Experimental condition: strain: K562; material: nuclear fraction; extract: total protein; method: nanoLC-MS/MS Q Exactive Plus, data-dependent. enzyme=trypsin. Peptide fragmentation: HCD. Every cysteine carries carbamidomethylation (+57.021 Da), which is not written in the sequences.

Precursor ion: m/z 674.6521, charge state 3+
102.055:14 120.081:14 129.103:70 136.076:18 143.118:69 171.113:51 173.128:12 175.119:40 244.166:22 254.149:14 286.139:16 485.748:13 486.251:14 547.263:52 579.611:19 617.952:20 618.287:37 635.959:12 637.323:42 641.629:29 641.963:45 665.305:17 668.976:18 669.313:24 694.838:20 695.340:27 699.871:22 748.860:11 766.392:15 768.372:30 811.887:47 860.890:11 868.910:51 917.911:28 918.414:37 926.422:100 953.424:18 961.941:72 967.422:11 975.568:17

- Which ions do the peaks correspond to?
  175.119: y1 | 547.263: y4 | 918.414: y9 | 637.323: y12^2+ | 694.838: y13^2+ | 768.372: y14^2+ | 811.887: y15^2+ | 868.910: y16^2+ | 579.611: y16^3+ | 926.422: y17^2+ | 617.952: y17^3+ | 961.941: y18^2+ | 641.629: y18^3+ | 171.113: b2 | 286.139: b3 | 917.911: y17-NH3^2+ | 953.424: y18-NH3^2+ | 143.118: a2 | 668.976: precursor-NH3^3+ | 102.055: E immonium | 120.081: F immonium | 618.287: y17^3+ 13C | 641.963: y18^3+ 13C | 669.313: precursor-NH3^3+ 13C | 695.340: y13^2+ 13C

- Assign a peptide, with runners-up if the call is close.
  #1 VADNSFDAKRGAAGDWGER | almost certain